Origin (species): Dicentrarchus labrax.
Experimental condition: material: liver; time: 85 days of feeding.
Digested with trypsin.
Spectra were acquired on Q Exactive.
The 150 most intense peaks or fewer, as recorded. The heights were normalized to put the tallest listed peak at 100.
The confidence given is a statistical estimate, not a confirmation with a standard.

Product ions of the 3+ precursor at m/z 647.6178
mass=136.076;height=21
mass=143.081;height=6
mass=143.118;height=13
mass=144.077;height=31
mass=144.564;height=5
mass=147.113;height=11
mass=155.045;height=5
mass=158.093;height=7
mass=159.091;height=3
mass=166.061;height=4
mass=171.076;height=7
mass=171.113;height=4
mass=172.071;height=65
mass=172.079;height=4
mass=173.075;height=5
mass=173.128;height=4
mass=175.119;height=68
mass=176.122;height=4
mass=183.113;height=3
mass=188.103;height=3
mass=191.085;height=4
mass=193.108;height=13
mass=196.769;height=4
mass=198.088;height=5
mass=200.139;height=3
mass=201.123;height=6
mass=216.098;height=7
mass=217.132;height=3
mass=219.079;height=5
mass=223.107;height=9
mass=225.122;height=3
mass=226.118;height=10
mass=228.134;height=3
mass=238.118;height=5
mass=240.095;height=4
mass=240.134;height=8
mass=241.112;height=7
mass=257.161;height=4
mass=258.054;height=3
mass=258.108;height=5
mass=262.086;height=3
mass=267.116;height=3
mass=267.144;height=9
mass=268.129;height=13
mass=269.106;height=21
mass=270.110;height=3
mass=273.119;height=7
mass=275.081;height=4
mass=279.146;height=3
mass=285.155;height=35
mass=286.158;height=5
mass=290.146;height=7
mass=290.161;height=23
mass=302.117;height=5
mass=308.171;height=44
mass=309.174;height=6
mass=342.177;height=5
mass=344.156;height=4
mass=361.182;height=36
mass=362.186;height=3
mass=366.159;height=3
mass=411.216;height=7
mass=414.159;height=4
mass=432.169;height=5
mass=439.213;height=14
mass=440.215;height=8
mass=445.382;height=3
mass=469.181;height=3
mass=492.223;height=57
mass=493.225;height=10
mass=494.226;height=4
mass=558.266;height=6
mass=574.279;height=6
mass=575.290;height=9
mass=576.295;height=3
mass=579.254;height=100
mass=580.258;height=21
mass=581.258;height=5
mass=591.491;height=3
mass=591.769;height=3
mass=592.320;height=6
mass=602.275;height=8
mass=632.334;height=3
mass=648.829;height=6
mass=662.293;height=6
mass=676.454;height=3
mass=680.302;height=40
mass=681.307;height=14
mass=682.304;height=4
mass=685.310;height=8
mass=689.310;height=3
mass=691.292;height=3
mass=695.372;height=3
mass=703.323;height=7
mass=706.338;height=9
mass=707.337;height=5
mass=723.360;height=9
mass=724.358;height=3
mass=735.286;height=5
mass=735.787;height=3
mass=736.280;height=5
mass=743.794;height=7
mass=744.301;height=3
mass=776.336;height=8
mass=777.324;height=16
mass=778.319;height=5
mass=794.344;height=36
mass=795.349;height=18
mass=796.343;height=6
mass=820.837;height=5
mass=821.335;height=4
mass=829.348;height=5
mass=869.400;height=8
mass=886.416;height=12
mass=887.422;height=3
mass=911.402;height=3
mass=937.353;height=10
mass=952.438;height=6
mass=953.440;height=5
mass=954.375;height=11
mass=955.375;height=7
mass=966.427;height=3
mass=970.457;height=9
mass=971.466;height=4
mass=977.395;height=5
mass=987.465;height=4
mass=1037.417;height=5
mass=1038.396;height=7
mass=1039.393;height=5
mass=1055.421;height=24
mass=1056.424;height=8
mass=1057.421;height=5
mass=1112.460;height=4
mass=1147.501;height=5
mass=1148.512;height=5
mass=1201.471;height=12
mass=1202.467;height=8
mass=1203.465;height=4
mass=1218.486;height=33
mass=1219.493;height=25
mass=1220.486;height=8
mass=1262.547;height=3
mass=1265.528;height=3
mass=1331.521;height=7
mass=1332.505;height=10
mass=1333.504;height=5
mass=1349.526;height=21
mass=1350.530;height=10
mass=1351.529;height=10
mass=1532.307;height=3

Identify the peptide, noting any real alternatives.
- NGIGIHMYTC(cam)NTSMADR [confident, 99%]

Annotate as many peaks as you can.
y5 at 579.254, y1 at 175.119, b2 at 172.071, y4 at 492.223, int GIH at 308.171, y6 at 680.302, y3 at 361.182, y7 at 794.344, b3 at 285.155, y10 at 1218.486, a2 at 144.077, y10 iso1 at 1219.493, y9 at 1055.421, int HM at 269.106, y11 at 1349.526, y5 iso1 at 580.258, imm(Y) at 136.076, y7 iso1 at 795.349, y7-NH3 at 777.324, y6 iso1 at 681.307, int GIHM at 439.213, int GI-CO at 143.118, b3-NH3 at 268.129, b8 at 886.416, y8 at 954.375, y4 iso1 at 493.225, y11-NH3 at 1332.505, y11 iso1 at 1350.530, y8-NH3 at 937.353, y11 iso2 at 1351.529, b7-NH3 at 706.338, b7 at 723.360, b3-H2O at 267.144, b6-NH3 at 575.290, y10 iso2 at 1220.486, y9 iso1 at 1056.424, b8-NH3 at 869.400, y7-H2O at 776.336, int GIHM iso1 at 440.215, y1-NH3 at 158.093, int NT at 216.098, y12(2+) at 743.794, y2-NH3 at 273.119, y9-NH3 at 1038.396, y11-H2O at 1331.521, int HM-CO at 241.112, y2 at 290.146, y8 iso1 at 955.375, b6 at 592.320, int GIH iso1 at 309.174, y6-H2O at 662.293, int SM at 219.079, int HMY at 432.169, int NT-H2O at 198.088, b2-NH3 at 155.045, b4 at 342.177, b10 iso1 at 1148.512, b3 iso1 at 286.158, b10 at 1147.501, b7-NH3 iso1 at 707.337, y9 iso2 at 1057.421, y9-NH3 iso1 at 1039.393, y9-H2O at 1037.417, b2 iso1 at 173.075, y11-NH3 iso1 at 1333.504, y12-NH3(2+) at 735.286, y5 iso2 at 581.258, a3 at 257.161, y6 iso2 at 682.304, int C(cam)N at 275.081, y4 iso2 at 494.226, int GI at 171.113, int SM-CO at 191.085, b9 at 987.465, y1 iso1 at 176.122, y3-NH3 at 344.156, b8 iso1 at 887.422, y3 iso1 at 362.186, int TC(cam) at 262.086, y12(2+) iso1 at 744.301, int HM iso1 at 270.110, b6-NH3 iso1 at 576.295, y12-NH3(2+) iso1 at 735.787, int GIG at 228.134, int NT-CO at 188.103, b7 iso1 at 724.358, y8-NH3(2+) at 469.181

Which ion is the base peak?
Ion: y5. m/z: 579.254. Corresponds to the last 5 residues (SMADR), charge 1+.

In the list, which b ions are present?
b2, b3, b4, b6, b7, b8, b9 and b10.